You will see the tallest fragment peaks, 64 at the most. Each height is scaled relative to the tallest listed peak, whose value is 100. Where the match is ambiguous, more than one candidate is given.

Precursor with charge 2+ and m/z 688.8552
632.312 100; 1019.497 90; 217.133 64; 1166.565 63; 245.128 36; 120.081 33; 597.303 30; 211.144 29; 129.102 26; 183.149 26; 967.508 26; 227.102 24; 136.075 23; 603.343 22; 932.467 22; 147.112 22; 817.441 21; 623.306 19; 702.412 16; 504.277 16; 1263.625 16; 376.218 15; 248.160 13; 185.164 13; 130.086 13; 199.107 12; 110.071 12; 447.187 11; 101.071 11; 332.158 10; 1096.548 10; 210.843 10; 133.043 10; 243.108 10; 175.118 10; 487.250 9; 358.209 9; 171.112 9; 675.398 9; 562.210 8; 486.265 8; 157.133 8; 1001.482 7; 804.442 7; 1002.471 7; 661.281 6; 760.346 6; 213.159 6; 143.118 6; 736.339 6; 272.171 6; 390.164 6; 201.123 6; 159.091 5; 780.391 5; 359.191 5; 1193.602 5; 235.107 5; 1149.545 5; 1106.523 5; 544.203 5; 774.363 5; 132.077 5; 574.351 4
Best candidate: IPFSDDVVQQTK
How sure: 0.99
Could also be: n/a
PTMs: none
Mass error: -1.8 ppm
Cleavages seen: 11 of 11
Precursor neutral mass: 1375.696 Da
Order taken from the database: none
What each peak is: y1 147.112, y2 248.160, y3 376.218, y4 504.277, y5 603.343, y6 702.412, y7 817.441, y8 932.467, y9 1019.497, y10 1166.565, y11 1263.625, y11^2 632.312, b2 211.144, b3 358.209, b7 774.363, b9 1001.482, y1-H2O 129.102, y1-NH3 130.086, y3-NH3 359.191, y4-H2O 486.265, y4-NH3 487.250, y9-NH3 1002.471, y10-NH3 1149.545, y11-H2O^2 623.306, a2 183.149, int PF-CO 217.133, int FS 235.107, int PF 245.128, int PFS 332.158, int PFSD 447.187, int PFSDD 562.210, int PFSDDV 661.281, immonium Q 101.071, immonium F 120.081

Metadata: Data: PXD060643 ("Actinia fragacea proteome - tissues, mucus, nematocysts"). Sample organism: Actinia fragacea. Sample details: material: nematocysts; extract: SDT buffer protein extract, trypsin digest. Cleaved with trypsin. Spectra were acquired on Q Exactive HF.